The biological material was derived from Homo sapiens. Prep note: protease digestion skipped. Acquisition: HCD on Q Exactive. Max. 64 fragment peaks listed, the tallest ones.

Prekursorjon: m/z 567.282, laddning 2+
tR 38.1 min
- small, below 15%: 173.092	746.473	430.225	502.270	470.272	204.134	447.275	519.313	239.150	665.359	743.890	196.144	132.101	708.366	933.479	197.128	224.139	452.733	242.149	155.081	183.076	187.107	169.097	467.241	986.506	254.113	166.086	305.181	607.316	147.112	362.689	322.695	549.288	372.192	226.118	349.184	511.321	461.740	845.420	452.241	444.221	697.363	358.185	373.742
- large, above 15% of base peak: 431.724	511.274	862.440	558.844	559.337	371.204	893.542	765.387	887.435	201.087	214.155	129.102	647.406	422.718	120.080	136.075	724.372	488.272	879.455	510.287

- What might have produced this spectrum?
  {"EAAPGTIRGDF": 0.99}

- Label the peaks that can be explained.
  {"y8^2+": 431.724, "y8": 862.440, "y7": 765.387, "b2": 201.087, "y8-H2O^2+": 422.718, "F immonium": 120.080, "a2": 173.092, "y6": 708.366, "y9": 933.479, "b2-H2O": 183.076, "y9^2+": 467.241, "y10-H2O": 986.506, "b3-H2O": 254.113, "y1": 166.086, "y5": 607.316, "internal APG": 226.118, "y8-NH3": 845.420}